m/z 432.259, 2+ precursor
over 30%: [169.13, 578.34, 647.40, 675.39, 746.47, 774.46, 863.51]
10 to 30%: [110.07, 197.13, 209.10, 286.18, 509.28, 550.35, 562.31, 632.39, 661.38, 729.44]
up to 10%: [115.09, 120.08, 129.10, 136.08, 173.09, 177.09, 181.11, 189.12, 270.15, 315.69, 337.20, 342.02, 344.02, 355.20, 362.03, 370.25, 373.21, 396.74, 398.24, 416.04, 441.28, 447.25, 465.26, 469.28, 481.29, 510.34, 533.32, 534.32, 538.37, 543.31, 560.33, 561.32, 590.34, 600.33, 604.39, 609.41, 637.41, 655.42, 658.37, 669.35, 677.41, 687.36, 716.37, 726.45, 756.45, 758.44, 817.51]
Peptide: HAKQLPVA
P(correct): 99%
Could also be: n/a
Source protein: SURP and G-patch domain-containing protein 1 (SUGP1, Q8IWZ8)
Position in protein: 148-155
Protein's organism: Homo sapiens
What each peak is:
746.47,a7
647.40,a6
863.51,precursor
578.34,b5
675.39,b6
774.46,b7
286.18,y3
209.10,b2
550.35,a5
110.07,imm H
447.25,b4-H2O
465.26,b4
658.37,b6-NH3
181.11,a2
726.45,y7
655.42,y6
337.20,b3
561.32,b5-NH3
560.33,b5-H2O
756.45,b7-H2O
370.25,int KQL
189.12,y2
441.28,int AKQL

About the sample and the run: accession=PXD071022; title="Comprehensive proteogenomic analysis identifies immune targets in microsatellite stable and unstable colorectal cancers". Sample: Homo sapiens. Frozen tumour tissue was homogenised and lysed in CHAPS. MHC I complexes were immunoprecipitated with W6/32, eluted with acid and peptides desalted on C18 stage tips. Runs used a nanoLC Aurora 25 cm C18 column with a 106 min gradient on an Orbitrap Ascend in DDA mode. No protease was used to prepare these peptides. Run on Orbitrap Ascend.